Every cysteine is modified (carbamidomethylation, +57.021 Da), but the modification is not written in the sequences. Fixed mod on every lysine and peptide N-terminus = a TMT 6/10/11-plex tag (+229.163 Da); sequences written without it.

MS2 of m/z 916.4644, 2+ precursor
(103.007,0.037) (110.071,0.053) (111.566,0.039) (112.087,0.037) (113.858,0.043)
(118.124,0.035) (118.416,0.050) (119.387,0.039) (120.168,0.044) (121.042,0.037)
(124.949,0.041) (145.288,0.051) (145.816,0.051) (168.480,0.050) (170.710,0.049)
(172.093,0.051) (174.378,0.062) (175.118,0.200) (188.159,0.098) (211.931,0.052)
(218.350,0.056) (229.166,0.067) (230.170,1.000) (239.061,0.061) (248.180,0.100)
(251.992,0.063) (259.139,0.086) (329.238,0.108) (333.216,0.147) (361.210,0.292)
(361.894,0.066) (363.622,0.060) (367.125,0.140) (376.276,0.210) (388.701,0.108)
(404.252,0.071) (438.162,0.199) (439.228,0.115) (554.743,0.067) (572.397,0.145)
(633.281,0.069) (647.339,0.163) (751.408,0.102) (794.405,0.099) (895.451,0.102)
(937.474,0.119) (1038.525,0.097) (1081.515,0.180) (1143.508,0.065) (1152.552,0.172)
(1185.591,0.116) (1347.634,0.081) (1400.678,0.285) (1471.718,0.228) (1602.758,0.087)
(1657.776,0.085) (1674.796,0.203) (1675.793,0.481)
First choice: MAGGTFTGEALQYTR (almost certain)
Mods: only the fixed ones; Protein match: Collagen alpha-1(VI) chain (Col6a1, Q04857); Position in protein: 696-710; Species: Mus musculus; Termini: one end was not made by the enzyme; Order not fixed by the main ion series: G3-T5, G8-E9, L11-Q12, Y13-T14
Annotation: 175.118 y1+ | 439.228 y3+ | 751.408 y6+ | 937.474 y8+ | 1038.525 y9+ | 1185.591 y10+ | 1400.678 y13+ | 1471.718 y14+ | 361.210 b1+ | 647.339 b5+ | 794.405 b6+ | 895.451 b7+ | 1081.515 b9+ | 1152.552 b10+ | 259.139 y2-NH3+ | 333.216 a1+ | 404.252 a2+ | 112.087 imm. R-NH3 | 230.170 intact tag

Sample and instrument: The sample analysed here came from Mus musculus. Recorded for this sample: strain: C57BL/6J; genotype: wild type. Proteins were proteolysed with trypsin. These spectra were measured on Orbitrap Fusion Lumos.